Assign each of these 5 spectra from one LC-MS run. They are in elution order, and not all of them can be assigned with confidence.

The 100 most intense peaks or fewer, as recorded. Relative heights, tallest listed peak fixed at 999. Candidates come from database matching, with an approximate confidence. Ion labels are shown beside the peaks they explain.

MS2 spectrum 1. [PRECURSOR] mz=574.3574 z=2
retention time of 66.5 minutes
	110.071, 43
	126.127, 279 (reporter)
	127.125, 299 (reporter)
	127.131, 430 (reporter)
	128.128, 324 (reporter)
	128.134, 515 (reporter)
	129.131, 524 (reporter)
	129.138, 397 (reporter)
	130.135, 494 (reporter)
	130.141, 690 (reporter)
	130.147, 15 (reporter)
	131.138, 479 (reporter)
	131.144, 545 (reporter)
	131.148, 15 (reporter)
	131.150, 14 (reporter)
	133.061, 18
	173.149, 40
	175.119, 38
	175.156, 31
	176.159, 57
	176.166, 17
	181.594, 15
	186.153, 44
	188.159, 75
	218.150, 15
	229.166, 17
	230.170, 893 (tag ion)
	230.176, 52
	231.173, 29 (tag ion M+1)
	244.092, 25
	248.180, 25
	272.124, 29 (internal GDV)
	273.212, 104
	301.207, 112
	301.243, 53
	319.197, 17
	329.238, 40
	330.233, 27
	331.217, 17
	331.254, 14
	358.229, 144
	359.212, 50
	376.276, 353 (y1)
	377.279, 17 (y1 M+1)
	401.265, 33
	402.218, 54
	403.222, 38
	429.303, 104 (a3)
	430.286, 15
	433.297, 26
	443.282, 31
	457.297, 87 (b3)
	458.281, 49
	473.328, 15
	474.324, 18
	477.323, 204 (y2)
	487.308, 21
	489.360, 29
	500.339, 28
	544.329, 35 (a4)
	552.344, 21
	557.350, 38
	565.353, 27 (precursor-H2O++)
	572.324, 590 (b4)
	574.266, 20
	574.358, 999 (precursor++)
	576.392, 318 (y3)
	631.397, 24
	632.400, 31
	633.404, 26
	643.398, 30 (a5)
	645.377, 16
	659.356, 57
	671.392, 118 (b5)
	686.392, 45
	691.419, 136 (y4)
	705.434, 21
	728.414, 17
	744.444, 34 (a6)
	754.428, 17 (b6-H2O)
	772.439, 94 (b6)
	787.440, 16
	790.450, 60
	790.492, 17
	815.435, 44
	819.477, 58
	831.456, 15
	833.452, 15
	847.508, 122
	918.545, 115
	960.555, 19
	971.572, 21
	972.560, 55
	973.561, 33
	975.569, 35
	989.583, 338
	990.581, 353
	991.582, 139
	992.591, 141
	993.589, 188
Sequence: [TMT6plex]-GLGDVTK[TMT6plex]
Probability: 60%
Other candidates: another sequence or form, 40%
Observed mass: 1146.700 Da

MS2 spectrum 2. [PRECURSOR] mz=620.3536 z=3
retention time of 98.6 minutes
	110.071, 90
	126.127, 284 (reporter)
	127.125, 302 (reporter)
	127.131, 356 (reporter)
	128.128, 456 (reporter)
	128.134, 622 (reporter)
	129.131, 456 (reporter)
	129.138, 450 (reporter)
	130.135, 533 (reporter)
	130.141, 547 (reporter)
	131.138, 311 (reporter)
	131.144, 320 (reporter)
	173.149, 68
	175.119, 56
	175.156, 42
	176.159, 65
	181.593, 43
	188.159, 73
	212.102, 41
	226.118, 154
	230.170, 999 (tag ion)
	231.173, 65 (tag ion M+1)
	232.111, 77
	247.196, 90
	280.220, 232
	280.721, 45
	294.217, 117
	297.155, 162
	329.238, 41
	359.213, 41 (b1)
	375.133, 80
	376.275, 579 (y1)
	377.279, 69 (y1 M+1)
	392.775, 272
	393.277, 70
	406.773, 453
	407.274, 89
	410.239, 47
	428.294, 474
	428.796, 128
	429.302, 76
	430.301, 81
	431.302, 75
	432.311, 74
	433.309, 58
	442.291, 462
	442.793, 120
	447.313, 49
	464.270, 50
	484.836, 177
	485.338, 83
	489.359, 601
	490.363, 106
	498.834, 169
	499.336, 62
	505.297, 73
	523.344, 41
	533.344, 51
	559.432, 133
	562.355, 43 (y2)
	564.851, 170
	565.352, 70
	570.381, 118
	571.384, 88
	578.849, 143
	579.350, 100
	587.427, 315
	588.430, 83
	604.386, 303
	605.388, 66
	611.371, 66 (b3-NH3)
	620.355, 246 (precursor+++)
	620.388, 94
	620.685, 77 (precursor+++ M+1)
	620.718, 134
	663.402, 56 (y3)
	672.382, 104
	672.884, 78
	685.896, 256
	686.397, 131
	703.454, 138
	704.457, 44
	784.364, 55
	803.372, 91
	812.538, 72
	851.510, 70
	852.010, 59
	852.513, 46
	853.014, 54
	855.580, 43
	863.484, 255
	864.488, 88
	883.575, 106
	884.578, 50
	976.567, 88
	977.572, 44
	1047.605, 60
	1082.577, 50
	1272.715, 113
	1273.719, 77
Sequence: [TMT6plex]-ELRPNEEVTWK[TMT6plex]
Probability: 55%
Other candidates: another sequence or form, 45%
Observed mass: 1858.039 Da
Another precursor seems to contribute: [TMT6plex]-K[TMT6plex]PQAIC[Carbamidomethyl]VDIK[TMT6plex], charge 3, m/z 620.38; its peaks: y2 489.359, y3 604.386, y4 703.454, b3 812.538, y5 863.484, b4 883.575, y6 976.567, y7 1047.605, y9 1272.715

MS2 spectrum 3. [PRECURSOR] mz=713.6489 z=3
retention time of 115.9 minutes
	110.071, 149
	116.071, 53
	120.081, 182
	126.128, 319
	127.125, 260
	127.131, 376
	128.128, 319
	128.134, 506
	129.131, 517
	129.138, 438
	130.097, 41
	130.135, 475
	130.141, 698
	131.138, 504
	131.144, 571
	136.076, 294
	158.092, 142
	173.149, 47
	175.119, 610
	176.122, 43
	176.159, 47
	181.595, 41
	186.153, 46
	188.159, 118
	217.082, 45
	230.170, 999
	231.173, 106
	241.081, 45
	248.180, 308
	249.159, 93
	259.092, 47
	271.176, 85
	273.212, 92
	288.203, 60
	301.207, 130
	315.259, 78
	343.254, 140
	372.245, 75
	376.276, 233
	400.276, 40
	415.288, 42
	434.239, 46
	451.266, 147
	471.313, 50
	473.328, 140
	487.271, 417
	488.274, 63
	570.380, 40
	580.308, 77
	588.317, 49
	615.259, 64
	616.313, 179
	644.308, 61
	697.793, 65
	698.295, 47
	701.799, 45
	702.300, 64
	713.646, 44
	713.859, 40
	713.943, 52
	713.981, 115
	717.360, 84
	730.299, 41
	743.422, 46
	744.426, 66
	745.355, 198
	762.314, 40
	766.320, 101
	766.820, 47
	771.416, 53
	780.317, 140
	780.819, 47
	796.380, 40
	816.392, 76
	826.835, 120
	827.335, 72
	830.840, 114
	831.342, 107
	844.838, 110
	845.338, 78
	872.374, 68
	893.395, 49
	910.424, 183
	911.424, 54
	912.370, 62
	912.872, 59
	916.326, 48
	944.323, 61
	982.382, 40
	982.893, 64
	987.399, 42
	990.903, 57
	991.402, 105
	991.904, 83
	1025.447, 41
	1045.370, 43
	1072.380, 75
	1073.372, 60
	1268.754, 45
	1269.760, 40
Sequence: no reliable match
Observed mass: 2137.925 Da

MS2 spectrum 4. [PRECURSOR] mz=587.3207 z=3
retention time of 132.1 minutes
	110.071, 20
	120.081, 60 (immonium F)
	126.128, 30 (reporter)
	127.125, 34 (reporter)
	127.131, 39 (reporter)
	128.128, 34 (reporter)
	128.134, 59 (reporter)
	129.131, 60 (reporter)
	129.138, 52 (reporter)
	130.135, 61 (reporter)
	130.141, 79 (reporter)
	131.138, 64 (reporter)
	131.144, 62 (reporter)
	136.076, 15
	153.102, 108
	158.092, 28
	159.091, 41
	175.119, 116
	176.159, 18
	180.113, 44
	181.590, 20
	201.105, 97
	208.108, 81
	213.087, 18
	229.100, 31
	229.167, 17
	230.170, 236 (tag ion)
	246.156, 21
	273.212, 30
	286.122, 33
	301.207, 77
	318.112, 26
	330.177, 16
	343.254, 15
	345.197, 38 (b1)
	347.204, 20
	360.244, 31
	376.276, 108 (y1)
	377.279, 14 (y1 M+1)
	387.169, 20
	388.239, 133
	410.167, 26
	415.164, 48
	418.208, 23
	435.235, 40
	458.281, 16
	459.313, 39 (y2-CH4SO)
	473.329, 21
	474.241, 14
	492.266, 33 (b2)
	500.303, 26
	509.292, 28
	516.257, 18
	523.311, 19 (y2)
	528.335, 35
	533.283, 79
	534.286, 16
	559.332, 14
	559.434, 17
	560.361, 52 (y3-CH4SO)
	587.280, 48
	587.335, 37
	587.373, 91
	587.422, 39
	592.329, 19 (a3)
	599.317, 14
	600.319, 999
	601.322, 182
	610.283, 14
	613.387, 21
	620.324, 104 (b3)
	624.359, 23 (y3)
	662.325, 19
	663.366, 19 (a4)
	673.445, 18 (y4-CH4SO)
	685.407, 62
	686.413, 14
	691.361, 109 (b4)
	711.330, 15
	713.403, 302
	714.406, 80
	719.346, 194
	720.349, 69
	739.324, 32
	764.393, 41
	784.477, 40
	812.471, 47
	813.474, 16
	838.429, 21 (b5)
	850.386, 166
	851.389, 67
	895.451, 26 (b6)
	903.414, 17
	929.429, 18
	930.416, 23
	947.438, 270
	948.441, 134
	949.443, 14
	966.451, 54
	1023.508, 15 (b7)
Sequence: [TMT6plex]-DFQAFGQLTM[Oxidation]K[TMT6plex]
Probability: 90%
Calculated mass: 1758.9380 Da
Observed mass: 1758.940 Da
Another precursor seems to contribute: [TMT6plex]-ASPDLVPMGEWTAR, charge 3, m/z 586.97; its peaks: y1 175.119, y2 246.156, y3 347.204, b2 388.239, y4 533.283, b4 600.319, y5 662.325, b5 713.403, y6 719.346, b6 812.471, y7 850.386, y8 947.438

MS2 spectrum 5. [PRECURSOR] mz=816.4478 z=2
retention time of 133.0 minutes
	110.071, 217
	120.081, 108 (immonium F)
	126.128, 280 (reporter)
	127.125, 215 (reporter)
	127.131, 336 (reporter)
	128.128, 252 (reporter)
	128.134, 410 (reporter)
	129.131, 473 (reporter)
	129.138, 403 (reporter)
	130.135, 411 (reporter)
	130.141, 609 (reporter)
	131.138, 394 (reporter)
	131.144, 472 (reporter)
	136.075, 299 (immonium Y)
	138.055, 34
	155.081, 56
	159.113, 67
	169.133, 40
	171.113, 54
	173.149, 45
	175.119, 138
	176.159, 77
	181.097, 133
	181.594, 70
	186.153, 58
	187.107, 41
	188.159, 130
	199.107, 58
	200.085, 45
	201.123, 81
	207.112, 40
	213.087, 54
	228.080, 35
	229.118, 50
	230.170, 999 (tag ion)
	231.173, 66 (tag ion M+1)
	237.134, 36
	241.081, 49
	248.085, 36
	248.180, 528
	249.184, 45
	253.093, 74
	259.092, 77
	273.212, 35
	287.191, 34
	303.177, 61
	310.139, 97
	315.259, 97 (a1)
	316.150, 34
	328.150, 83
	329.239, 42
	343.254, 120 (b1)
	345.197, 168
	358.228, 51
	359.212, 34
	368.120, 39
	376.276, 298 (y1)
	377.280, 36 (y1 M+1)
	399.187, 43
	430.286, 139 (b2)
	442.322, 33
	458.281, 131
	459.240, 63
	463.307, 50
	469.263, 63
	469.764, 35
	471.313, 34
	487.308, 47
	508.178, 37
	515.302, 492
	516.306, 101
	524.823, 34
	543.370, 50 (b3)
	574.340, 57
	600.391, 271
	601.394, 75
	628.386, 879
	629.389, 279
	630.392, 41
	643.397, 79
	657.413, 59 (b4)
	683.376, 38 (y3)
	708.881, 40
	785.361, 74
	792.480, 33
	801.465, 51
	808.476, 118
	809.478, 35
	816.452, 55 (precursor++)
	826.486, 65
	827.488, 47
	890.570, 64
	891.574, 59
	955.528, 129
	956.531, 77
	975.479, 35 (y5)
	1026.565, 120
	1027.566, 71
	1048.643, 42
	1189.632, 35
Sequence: [TMT6plex]-LSLNYEC[Carbamidomethyl]FK[TMT6plex]
Probability: 80%
Other candidates: another sequence or form, 20%
Observed mass: 1630.881 Da

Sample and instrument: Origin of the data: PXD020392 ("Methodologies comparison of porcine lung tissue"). The analysed material came from Sus scrofa domesticus. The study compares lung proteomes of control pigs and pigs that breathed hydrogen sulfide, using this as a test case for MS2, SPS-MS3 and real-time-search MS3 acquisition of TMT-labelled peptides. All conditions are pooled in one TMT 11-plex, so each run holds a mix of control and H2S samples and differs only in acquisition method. Experimental condition: material: lung tissue; tmt mix: control and hydrogen sulfide inhalation lung samples; fraction: fraction 4. enzyme=trypsin. MS/MS on Orbitrap Fusion Lumos, fragmentation by HCD.